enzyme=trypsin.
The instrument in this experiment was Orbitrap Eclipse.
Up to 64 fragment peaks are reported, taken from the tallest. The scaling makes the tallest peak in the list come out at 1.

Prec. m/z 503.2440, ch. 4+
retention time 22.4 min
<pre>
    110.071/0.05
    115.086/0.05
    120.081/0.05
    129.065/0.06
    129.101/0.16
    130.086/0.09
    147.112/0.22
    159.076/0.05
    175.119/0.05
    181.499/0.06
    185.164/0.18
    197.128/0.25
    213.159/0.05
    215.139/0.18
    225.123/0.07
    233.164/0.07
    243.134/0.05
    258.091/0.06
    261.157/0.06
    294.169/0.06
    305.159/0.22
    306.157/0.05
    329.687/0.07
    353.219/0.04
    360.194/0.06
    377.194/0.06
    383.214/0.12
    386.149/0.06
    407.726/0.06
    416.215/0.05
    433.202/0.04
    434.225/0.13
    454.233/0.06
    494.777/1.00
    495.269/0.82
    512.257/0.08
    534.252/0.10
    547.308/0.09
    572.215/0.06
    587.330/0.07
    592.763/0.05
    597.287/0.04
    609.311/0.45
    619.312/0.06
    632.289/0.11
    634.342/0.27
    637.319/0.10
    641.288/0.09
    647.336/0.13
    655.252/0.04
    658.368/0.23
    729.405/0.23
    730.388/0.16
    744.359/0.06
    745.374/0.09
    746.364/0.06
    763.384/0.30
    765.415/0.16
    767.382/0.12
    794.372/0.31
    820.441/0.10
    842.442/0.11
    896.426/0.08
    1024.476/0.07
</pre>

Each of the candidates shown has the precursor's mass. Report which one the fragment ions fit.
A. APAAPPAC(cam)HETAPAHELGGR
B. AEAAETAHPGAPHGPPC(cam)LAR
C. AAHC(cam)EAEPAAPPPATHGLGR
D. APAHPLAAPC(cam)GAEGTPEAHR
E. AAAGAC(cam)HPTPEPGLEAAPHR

D
b and y ions matched: 2 for A, 4 for B, 1 for C, 16 for D and 1 for E.

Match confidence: very high, 99%
What each peak is:
  110.071 imm H
  175.119 y_1
  294.169 b_6++
  305.159 y_5++
  306.157 internal-PAH
  329.687 b_7++
  353.219 internal-PLAA
  377.194 b_4
  383.214 y_3
  386.149 internal-APC(cam)G
  512.257 y_4
  572.215 internal-PC(cam)GAEG
  587.330 b_6
  592.763 y_11++
  609.311 y_5
  641.288 y_12++
  658.368 b_7
  729.405 b_8
  767.382 y_7
  896.426 y_8
  1024.476 y_10
Likely also present: EIESIESAK [z=2] - y_1 147.112, b_2 243.134, y_4 434.225, y_5 547.308, y_6 634.342, y_7 763.384